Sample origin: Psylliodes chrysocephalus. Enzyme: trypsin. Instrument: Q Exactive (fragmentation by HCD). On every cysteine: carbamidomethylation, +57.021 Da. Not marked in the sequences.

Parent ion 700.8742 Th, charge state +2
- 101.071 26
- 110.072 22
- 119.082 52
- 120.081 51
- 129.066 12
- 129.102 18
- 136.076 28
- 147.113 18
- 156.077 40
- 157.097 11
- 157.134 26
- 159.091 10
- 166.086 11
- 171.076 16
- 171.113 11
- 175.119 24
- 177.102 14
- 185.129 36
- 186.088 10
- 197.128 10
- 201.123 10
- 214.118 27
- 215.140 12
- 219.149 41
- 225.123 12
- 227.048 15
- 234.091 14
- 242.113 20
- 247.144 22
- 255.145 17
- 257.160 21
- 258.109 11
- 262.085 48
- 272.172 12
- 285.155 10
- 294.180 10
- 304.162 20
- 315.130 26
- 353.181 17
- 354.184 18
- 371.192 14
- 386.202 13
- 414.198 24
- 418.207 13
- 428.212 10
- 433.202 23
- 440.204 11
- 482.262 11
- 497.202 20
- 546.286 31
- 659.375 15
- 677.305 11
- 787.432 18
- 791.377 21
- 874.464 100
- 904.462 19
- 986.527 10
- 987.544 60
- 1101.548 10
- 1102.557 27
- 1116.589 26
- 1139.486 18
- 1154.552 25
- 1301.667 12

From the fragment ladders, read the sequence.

The neutral mass calculated from the precursor m/z 700.8742 and charge 2+ is 1399.734 Da.

With water plus a proton (19.018) as the starting point, the y ladder from the C-terminus reads:
y1 175.119: +156.101 = R
y2 304.162: +129.043 = E
y3 433.202: +129.040 = E
y4 546.286: +113.084 = L/I
y5 659.375: +113.089 = L/I
y6 787.432: +128.057 = Q
y7 874.464: +87.032 = S
y8 987.544: +113.080 = L/I
y9 1116.589: +129.045 = E
MH+ exceeds the last y ion by 284.15, corresponding to a gap that fits Q + R (order open)

What the steps support is [284.15]ELSQLLEER; they leave the rest open. L = Leu or Ile.

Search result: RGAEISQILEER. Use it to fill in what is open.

RGA weighs 284.160, for the gap of 284.15.
Its calculated mass is 1399.742 Da, and the precursor gives 1399.734.

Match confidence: 90%
Explained peaks: 101.071 -> immonium Q | 175.119 -> y1 | 258.109 -> int GAE | 304.162 -> y2 | 371.192 -> int GAEI | 433.202 -> y3 | 546.286 -> y4 | 659.375 -> y5 | 787.432 -> y6 | 874.464 -> y7 | 987.544 -> y8 | 1116.589 -> y9